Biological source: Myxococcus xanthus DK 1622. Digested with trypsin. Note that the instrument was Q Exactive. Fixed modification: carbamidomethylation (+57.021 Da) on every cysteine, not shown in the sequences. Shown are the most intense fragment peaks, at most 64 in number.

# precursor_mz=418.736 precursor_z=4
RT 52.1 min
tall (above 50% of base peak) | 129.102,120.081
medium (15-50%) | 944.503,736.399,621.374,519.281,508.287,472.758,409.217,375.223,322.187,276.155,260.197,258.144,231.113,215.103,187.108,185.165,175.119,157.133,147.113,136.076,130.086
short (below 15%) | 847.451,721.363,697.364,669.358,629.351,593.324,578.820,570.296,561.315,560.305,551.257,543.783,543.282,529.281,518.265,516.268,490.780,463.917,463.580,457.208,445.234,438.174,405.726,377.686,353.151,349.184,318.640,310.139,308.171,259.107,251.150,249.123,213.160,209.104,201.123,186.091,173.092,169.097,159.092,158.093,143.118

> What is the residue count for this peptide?
15 residues long.

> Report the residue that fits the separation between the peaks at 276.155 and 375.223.
The residue mass of valine (V) is 99.068, which matches the gap of 99.068.

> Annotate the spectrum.
147.11: y1 +K
276.16: y2 +E
375.22: y3 +V
847.45: y7
944.50: y8 +P
472.76: y8 2+
463.58: y12 3+
213.16: b2 +VL
519.28: b10 2+
129.10: y1-H2O
130.09: y1-NH3
258.14: y2-H2O
185.17: a2
308.17: int. HIG
310.14: int. PPD
322.19: int. LAH
445.23: int. HIGH
457.21: int. PPDF
669.36: int. PPDFIV
120.08: imm F
463.92: y12 3+ isotope

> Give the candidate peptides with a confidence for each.
#1 VLAHIGHPPDFIVEK [high, 99%]

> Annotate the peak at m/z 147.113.
m/z 147.113, ion y1, the last residue (K), charge 1+.